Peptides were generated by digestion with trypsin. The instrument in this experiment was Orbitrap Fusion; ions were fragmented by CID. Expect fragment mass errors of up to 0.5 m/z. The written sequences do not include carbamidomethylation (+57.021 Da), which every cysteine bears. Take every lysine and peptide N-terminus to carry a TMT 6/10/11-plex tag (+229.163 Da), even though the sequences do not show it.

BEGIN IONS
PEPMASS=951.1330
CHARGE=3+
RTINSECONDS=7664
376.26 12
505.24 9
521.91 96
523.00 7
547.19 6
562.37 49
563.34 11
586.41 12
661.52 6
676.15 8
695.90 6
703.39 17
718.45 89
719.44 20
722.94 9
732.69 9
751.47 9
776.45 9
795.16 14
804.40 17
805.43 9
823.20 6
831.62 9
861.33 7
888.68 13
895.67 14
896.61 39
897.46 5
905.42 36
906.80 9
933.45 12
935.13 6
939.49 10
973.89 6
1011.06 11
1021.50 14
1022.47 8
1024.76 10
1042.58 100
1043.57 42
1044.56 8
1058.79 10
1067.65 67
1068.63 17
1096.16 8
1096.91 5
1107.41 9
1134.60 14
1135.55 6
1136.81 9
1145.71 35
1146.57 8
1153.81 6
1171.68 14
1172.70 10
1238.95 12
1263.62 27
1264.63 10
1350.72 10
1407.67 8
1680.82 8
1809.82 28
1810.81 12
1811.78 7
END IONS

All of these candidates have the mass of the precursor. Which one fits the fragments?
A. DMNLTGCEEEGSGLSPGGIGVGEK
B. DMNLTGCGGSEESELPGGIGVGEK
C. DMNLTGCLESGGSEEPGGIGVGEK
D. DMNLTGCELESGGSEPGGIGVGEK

Candidate C.

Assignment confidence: 99%
Ions assigned:
- y1, 376.26
- y2, 505.24
- y9++, 521.91
- y3, 562.37
- y3 13C, 563.34
- y10++, 586.41
- y4, 661.52
- b4, 703.39
- y5, 718.45
- y5 13C, 719.44
- y13++, 722.94
- b12++, 732.69
- y14++, 751.47
- b13++ or a5, 776.45
- y15++, 795.16
- b5, 804.40
- b5 13C, 805.43
- y6, 831.62
- b6, 861.33
- y7, 888.68
- b15-H2O++, 896.61
- b15++, 905.42
- b18++, 1011.06
- b7, 1021.50
- b7 13C, 1022.47
- y19++, 1024.76
- y9, 1042.58
- y9 13C, 1043.57
- b19-H2O++, 1058.79
- b19++, 1067.65
- b20++, 1096.16
- b8, 1134.60
- b8 13C, 1135.55
- b21-H2O++, 1136.81
- b21++, 1145.71
- y10-H2O, 1153.81
- y10, 1171.68
- y10 13C, 1172.70
- b23++, 1238.95
- b9, 1263.62
- b9 13C, 1264.63
- b10, 1350.72
- b11, 1407.67
- b14, 1680.82
- b15, 1809.82
- b15 13C, 1810.81